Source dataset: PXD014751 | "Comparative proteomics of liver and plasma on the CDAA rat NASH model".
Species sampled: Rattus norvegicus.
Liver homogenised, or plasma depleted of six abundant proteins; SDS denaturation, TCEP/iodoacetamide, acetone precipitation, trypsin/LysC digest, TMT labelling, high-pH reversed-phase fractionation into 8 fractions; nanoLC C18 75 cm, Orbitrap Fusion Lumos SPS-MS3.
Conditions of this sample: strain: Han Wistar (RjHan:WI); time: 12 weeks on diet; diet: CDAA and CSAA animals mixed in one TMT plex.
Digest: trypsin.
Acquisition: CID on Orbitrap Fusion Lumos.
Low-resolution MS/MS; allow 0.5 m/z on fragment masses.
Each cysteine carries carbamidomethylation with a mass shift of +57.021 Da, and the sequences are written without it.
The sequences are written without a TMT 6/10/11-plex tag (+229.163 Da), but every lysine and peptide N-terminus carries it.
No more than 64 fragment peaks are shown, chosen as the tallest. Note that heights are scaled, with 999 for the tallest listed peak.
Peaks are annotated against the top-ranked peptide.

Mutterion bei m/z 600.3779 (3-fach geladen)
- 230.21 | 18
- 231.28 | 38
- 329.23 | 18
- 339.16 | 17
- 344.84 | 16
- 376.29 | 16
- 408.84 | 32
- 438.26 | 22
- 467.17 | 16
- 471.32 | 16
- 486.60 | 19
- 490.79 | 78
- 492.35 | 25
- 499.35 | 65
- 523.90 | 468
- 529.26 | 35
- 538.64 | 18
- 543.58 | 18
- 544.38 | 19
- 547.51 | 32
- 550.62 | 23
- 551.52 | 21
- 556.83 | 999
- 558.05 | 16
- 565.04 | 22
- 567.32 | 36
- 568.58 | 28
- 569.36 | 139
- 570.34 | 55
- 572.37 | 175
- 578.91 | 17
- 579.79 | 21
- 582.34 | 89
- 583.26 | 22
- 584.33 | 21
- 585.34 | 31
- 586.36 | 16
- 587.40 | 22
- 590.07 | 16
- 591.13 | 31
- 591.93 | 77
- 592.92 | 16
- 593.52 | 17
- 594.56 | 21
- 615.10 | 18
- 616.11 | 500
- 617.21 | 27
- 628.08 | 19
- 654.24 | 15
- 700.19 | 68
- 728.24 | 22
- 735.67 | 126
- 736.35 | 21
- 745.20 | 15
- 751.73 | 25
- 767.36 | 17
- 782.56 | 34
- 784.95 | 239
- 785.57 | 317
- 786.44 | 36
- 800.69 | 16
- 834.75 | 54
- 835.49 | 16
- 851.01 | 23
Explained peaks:
m/z 231.28: y(2) +VL
m/z 569.36: y(6)
m/z 492.35: y(8)²⁺ +GK
m/z 556.83: y(10)²⁺ +GA
m/z 616.11: b(8)²⁺
m/z 735.67: b(11)²⁺ +PAA
m/z 784.95: b(12)²⁺ +V
m/z 834.75: b(13)²⁺ +V
m/z 570.34: y(6) iso1
Proposed peptide: VVIM(+15.99)GAGKPAAVVL
Probability: 0.99
Molecular formula: C77[13C]8H149N17[15N]2O20S; Calculated monoisotopic mass: 1798.1156 Da; Error: -2.1 ppm; Explained intensity: 48%; Bonds covered: 6 of 13; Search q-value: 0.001; Measured neutral mass: 1798.112 Da; Peptide ends: one end was not made by the enzyme; Order not shown by the fragments: V1-M4, G5-A6, G7-K8, P9-A11